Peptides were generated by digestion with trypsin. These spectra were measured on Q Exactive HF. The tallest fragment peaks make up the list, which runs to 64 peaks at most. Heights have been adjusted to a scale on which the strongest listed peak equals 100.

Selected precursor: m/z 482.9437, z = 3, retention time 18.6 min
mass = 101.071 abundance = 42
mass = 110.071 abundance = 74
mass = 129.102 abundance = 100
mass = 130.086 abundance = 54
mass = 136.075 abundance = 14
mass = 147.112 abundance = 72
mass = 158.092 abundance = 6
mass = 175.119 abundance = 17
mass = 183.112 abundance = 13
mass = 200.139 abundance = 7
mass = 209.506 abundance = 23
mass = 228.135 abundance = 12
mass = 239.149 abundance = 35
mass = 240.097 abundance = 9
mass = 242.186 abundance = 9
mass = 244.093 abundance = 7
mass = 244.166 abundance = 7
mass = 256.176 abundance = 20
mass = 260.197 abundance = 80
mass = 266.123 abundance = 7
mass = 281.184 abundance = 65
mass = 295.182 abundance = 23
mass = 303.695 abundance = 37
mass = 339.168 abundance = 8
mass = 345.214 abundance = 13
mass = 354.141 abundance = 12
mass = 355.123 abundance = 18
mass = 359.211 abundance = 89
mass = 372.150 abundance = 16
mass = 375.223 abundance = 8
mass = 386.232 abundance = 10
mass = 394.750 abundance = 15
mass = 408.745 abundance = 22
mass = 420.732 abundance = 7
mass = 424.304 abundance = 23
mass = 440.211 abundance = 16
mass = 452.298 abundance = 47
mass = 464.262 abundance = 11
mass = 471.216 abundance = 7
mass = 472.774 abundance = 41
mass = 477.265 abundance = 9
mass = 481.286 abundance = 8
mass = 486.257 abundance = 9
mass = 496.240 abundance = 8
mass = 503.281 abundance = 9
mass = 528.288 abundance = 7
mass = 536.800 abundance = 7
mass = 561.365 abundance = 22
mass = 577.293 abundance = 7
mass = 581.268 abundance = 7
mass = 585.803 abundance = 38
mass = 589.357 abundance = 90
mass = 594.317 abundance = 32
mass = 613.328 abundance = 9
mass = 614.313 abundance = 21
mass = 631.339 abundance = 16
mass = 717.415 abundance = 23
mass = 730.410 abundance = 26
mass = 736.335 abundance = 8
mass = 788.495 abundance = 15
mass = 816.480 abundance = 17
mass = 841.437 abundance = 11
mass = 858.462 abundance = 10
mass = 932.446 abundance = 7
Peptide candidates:
* VRPVHQVQQDLK, probability 0.99
PTMs: none | Theoretical neutral mass: 1445.8103 Da | Precursor mass error: -0.7 ppm | Neutral mass: 1445.809 Da | Termini: one end was not made by the enzyme
Matched peaks:
ion	m/z
y(1)	147.112
y(2)	260.197
y(3)	375.223
y(4)	503.281
y(5)	631.339
y(6)	730.410
y(7)	858.462
b(2)	256.176
b(4)	452.298
b(5)	589.357
b(5)(2+)	295.182
b(6)	717.415
b(6)(2+)	359.211
b(7)	816.480
b(7)(2+)	408.745
b(8)(2+)	472.774
b(9)(2+)	536.800
b(10)(2+)	594.317
y(1)-H2O	129.102
y(1)-NH3	130.086
y(2)-H2O	242.186
y(4)-NH3	486.257
y(5)-H2O	613.328
y(5)-NH3	614.313
y(7)-NH3	841.437
y(7)-H2O(2+)	420.732
b(2)-NH3	239.149
b(8)-NH3(2+)	464.262
b(9)-NH3(2+)	528.288
b(10)-NH3(2+)	585.803
a(4)	424.304
a(5)	561.365
p-NH3(3+)	477.265
internal QV-CO	200.139
internal QV	228.135
internal QD	244.093
internal HQ	266.123
internal QQD	372.150
internal VQQD	471.216
Q immonium	101.071
H immonium	110.071